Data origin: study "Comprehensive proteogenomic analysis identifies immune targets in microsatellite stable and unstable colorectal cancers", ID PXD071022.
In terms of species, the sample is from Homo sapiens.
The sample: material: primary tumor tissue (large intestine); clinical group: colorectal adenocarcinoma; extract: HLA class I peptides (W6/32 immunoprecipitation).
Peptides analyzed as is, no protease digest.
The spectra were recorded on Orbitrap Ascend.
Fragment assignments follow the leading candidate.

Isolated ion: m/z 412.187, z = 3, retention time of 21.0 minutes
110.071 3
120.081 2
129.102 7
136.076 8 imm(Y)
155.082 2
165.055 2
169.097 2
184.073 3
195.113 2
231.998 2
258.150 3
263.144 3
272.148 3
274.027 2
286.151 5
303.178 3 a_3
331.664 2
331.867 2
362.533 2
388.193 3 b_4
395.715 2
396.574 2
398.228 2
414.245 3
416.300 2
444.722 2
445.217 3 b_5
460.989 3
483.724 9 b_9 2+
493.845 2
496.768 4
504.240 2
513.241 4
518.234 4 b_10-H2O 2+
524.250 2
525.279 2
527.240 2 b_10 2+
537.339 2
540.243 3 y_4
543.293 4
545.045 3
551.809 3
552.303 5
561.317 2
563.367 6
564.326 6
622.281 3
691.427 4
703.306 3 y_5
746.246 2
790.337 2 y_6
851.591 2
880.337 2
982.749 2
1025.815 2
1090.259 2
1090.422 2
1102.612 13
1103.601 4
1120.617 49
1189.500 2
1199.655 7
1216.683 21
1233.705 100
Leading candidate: RSSGGSYRDSY
Confidence in the match: 90%
Modifications: none
Calculated monoisotopic mass: 1233.5374 Da
Backbone bonds with an ion: 6 of 10
Source protein: Cold-inducible RNA-binding protein (CIRBP, Q14011)
Organism: Homo sapiens
Measured neutral mass: 1233.539 Da
Order taken from the database: R1-G4, R8-D9
Further peaks fit a co-eluting peptide: REKEQFRKL (3+), giving 286.151 = b_2; 414.245 = b_3; 416.300 = y_3; 543.293 = b_4; 563.367 = y_4; 691.427 = y_5; 1102.612 = b_8